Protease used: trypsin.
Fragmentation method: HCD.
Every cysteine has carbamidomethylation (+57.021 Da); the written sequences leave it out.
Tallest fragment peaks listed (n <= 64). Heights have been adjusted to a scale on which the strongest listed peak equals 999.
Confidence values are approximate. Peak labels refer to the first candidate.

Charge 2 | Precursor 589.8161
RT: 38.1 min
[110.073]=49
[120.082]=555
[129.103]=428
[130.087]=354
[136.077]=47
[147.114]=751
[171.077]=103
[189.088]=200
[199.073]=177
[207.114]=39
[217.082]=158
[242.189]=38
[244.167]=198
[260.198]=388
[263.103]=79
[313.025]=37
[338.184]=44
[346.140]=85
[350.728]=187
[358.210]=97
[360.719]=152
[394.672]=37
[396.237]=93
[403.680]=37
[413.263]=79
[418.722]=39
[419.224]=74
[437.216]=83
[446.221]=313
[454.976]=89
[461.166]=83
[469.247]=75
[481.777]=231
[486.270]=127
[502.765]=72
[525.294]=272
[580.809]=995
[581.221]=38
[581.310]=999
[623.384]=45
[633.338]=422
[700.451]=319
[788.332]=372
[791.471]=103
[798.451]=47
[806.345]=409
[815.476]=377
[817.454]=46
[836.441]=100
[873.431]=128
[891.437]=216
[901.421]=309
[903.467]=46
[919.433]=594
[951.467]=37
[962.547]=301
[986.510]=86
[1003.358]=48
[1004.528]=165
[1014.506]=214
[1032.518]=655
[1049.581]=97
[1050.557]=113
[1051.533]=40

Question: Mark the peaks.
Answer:
y1: 147.114
y2: 260.198
y6: 700.451
y6²⁺: 350.728
y7: 815.476
y8: 962.547
y8²⁺: 481.777
y9: 1049.581
y9²⁺: 525.294
b2: 217.082
b7: 806.345
b7²⁺: 403.680
b8: 919.433
b9: 1032.518
y1-H2O: 129.103
y1-NH3: 130.087
y2-H2O: 242.189
y7-NH3: 798.451
b2-H2O: 199.073
b3-H2O: 346.140
b4-H2O: 461.166
b7-H2O: 788.332
b7-H2O²⁺: 394.672
b8-H2O: 901.421
b9-H2O: 1014.506
a2: 189.088
a8: 891.437
a9: 1004.528
p-H2O²⁺: 580.809
int FD: 263.103
imm. F: 120.082
p-H2O²⁺ M+1: 581.310

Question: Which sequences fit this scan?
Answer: {"ESFDGRNILK": 0.99}

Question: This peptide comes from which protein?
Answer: Activating signal cointegrator 1 complex subunit 1 (ASCC1, Q8N9N2), residues 338 to 347.

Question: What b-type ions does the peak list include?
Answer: b2, b7, b8 and b9.

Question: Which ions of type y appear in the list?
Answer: y1, y2, y6, y7, y8 and y9.